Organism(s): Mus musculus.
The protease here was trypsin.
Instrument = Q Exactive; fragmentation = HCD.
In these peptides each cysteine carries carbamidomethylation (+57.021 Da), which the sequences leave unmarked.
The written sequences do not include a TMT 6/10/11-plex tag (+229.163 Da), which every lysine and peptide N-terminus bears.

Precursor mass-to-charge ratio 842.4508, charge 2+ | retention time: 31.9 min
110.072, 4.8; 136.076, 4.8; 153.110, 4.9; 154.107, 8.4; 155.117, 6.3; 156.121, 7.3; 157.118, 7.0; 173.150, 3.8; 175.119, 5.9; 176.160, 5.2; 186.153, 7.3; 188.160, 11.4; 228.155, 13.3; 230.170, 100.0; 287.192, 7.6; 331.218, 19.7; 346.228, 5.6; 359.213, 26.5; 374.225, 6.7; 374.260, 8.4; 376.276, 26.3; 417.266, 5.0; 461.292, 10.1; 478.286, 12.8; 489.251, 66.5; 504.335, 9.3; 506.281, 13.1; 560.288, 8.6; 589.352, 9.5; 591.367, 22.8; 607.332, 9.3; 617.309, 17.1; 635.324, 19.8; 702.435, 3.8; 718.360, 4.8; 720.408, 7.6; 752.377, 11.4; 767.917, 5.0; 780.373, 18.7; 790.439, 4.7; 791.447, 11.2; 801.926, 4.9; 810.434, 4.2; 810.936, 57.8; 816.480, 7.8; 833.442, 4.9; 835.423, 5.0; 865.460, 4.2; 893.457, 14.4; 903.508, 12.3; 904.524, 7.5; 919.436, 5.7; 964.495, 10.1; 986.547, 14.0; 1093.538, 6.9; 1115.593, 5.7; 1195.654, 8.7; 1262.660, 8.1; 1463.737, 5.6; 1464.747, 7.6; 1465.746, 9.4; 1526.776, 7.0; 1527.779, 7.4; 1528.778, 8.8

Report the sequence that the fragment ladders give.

The precursor's neutral mass is 1682.887 Da, given m/z 842.4508 and charge 2+.

y-ion series, C-terminus onward, starting at 19.018 (water plus a proton):
y1 376.276: +357.258 = K(+229.16)
y2 504.335: +128.059 = Q
y3 591.367: +87.032 = S
y4 720.408: +129.041 = E
y5 791.447: +71.039 = A
y6 904.524: +113.077 = L/I
y? 1195.654: +291.130 = a gap that fits Q + Y (order open)
Gap between the last y ion and the whole peptide (MH+): 488.24 = residues left unassigned

b series (read from the N-terminus; start 1.007, a proton):
b1 287.192: +286.185 = G with the terminal +229.16
b2 374.225: +87.033 = S
b3 489.251: +115.026 = D
b4 560.288: +71.037 = A
b5 617.309: +57.021 = G
b6 780.373: +163.064 = Y
b7 893.457: +113.084 = L/I
b8 964.495: +71.038 = A
b9 1093.538: +129.043 = E
Going from the last b ion to the whole peptide (MH+ minus water): 572.35 = residues left unassigned

This spectrum was matched to GSDAGYLAESQK, which has a computed mass of 1682.888 Da. Telling L from I takes more than these masses.

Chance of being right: 0.99
Fragment ions: {"136.076": "Y immonium", "230.170": "whole tag", "287.192": "b1", "346.228": "a2", "374.225": "b2", "376.276": "y1", "489.251": "b3", "504.335": "y2", "560.288": "b4", "591.367": "y3", "617.309": "b5", "720.408": "y4", "752.377": "a6", "780.373": "b6", "791.447": "y5", "833.442": "parent-H2O²⁺", "865.460": "a7", "893.457": "b7", "904.524": "y6", "964.495": "b8", "1093.538": "b9", "1195.654": "y9"}